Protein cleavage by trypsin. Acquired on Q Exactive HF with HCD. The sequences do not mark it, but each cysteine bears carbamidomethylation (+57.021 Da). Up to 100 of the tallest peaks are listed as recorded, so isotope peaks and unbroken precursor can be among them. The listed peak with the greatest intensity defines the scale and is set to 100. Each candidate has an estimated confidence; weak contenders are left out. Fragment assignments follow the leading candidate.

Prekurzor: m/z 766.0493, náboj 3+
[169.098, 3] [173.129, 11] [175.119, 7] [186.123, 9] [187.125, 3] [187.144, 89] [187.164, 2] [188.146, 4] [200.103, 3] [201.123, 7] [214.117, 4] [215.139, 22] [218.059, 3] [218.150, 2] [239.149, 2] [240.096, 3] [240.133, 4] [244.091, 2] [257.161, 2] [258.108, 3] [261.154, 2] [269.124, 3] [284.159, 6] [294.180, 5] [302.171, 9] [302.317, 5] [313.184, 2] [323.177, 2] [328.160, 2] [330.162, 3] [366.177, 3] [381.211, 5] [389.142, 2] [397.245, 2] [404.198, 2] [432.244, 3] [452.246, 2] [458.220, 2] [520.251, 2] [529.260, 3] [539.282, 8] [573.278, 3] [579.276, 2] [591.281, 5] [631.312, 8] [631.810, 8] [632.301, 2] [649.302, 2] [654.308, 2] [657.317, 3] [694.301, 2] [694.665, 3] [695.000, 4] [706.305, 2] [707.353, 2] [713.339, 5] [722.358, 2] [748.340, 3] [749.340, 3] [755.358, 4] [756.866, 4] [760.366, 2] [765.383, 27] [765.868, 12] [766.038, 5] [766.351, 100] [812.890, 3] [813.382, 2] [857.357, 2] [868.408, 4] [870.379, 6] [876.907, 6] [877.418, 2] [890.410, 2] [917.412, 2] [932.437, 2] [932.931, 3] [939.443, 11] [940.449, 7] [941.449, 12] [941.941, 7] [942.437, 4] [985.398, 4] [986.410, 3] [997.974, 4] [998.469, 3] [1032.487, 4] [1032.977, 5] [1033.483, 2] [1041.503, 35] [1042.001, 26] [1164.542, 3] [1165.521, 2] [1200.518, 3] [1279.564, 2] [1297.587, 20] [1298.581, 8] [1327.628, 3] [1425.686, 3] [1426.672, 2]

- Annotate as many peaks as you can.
  294.180 is y2; 381.211 is y3; 452.246 is y4; 539.282 is y5; 654.308 is y6; 755.358 is y7; 870.379 is y8; 985.398 is y9; 1200.518 is y11; 1297.587 is y12; 649.302 is y12^2+; 1425.686 is y13; 713.339 is y13^2+; 812.890 is y15^2+; 876.907 is y16^2+; 941.449 is y17^2+; 997.974 is y18^2+; 1041.503 is y19^2+; 694.665 is y19^3+; 215.139 is b2; 302.171 is b3; 1279.564 is y12-H2O; 868.408 is y16-NH3^2+; 932.437 is y17-H2O^2+; 932.931 is y17-NH3^2+; 1032.487 is y19-H2O^2+; 1032.977 is y19-NH3^2+; 284.159 is b3-H2O; 397.245 is b4-H2O; 187.144 is a2; 760.366 is parent-NH3^3+; 173.129 is int. IS-CO; 200.103 is int. QA; 201.123 is int. IS; 240.096 is int. EQ-H2O; 257.161 is int. QK; 258.108 is int. EQ; 313.184 is int. KPS; 328.160 is int. QAQ; 330.162 is int. SLE; 458.220 is int. SLEQ; 188.146 is a2 iso1; 695.000 is y19^3+ iso1; 998.469 is y18^2+ iso1; 1033.483 is y19-NH3^2+ iso1; 1042.001 is y19^2+ iso1; 1298.581 is y12 iso1

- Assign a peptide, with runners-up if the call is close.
  TISLEQAQKPSKDDTDSASFK
Confidence: 99%
Competing matches: none found